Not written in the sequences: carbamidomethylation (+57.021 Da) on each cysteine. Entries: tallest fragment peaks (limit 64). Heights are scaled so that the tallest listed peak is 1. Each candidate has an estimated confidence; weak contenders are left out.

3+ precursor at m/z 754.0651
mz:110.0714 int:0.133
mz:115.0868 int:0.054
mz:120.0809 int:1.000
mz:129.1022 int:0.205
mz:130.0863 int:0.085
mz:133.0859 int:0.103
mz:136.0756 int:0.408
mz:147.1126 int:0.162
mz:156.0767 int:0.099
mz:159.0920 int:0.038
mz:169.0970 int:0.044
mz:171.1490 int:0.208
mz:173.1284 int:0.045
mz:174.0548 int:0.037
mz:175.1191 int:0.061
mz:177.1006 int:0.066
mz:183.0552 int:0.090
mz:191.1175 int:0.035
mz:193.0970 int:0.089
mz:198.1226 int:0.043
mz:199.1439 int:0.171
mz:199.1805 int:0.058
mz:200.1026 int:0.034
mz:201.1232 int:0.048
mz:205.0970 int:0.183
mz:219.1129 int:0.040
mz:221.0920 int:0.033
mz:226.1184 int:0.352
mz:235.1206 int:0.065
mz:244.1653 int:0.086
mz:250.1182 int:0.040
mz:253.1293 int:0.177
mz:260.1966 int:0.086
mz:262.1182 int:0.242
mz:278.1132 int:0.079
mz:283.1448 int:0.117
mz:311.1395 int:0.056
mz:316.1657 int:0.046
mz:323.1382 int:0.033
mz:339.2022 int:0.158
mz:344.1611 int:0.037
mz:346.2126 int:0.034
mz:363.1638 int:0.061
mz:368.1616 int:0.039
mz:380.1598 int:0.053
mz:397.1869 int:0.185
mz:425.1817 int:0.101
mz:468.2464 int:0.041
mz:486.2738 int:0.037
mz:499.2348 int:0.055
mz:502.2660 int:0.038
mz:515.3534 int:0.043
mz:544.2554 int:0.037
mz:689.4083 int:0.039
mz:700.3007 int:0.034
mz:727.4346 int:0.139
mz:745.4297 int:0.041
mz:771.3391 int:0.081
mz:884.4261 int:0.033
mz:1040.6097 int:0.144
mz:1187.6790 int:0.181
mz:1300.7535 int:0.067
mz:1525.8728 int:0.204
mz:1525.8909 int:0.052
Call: FGGYFYPQIFGGAKPDAALLK 0.99
Calculated mass: 2259.1728 Da
Error: +0.3 ppm
Share of listed intensity explained: 67%
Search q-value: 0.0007
Neutral mass: 2259.173 Da
Order taken from the database: F1-G2, F5-Y6, P7-Q8, G11-K14, P15-D16, A17-L19
Assignments: [(120.0809, "immonium F"), (129.1022, "y1-H2O"), (130.0863, "y1-NH3"), (136.0756, "immonium Y"), (147.1126, "y1"), (177.1006, "a2"), (193.0970, "int. GY-CO"), (198.1226, "int. PQ-CO"), (205.0970, "b2"), (221.0920, "int. GY"), (226.1184, "int. PQ"), (260.1966, "y2"), (262.1182, "b3"), (278.1132, "int. GGY"), (283.1448, "int. YF-CO"), (311.1395, "int. YF"), (339.2022, "int. PQI"), (368.1616, "int. GYF"), (397.1869, "a4"), (425.1817, "b4"), (468.2464, "int. PDAAL"), (486.2738, "int. PQIF"), (502.2660, "int. YPQI"), (515.3534, "y5"), (727.4346, "y7"), (1040.6097, "y11"), (1187.6790, "y12"), (1300.7535, "y13"), (1525.8728, "y15")]

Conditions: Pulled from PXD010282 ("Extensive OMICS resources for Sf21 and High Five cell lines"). Species in the dataset: Spodoptera frugiperda and Trichoplusia ni. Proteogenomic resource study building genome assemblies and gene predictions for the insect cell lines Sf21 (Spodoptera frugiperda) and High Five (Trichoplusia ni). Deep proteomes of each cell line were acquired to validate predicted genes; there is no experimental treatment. Conditions of this sample: strain: Sf21; material: cells; extract: tryptic peptides, high pH reversed-phase prefractionated; method: MaxQuant Andromeda peak list, HCD FTMS. The digestion used trypsin. Fragment peaks have been charge-reduced to 1+ wherever their charge could be determined.